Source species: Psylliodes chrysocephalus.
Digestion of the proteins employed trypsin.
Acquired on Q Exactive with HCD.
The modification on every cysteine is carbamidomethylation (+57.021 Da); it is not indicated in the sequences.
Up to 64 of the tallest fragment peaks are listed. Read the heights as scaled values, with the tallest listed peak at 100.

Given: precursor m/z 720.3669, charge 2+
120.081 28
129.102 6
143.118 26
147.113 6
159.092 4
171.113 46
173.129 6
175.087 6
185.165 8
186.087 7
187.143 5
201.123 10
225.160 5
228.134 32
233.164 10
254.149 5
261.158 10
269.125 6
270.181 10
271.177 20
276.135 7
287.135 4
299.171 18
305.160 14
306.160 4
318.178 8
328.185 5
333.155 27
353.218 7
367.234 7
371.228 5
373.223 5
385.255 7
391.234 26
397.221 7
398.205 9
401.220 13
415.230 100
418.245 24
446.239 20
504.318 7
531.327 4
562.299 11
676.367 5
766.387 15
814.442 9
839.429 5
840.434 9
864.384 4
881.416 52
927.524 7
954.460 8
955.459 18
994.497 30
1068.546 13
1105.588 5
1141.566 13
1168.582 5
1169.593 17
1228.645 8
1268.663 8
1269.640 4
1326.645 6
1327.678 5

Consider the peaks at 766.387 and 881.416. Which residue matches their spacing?
Observed difference: 115.029. Matching residue: asparagine (N) with deamidation. Residue mass: 115.027.

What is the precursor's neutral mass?
The expression (m/z − 1.00728) × 2 evaluates to 1438.719 Da.

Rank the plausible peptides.
1) IGGAFLN(+0.98)GFFPGNK	high

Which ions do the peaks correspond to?
415.23 y4, 881.42 y8, 171.11 b2, 228.13 b3, 994.50 y9, 120.08 imm. F, 333.16 internal-GGAF, 143.12 a2, 418.25 a5, 271.18 a4, 446.24 b5, 299.17 b4, 766.39 y7, 1141.57 y10, 562.30 y5, 261.16 y2, 398.21 y4-NH3, 318.18 y3, 276.14 internal-GAF, 186.09 internal-GGA, 397.22 y4-H2O, 129.10 y1-H2O, 147.11 y1, 269.13 internal-PGN, 1326.65 y13, 864.38 y8-NH3

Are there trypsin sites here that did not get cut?
There are none.

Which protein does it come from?
Aspartate aminotransferase (PSYICH_LOCUS13423, A0A9P0D3T5), residues 134 to 147.

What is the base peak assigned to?
What appears at m/z 415.230 is y4, namely the last 4 residues (PGNK), charge 1+.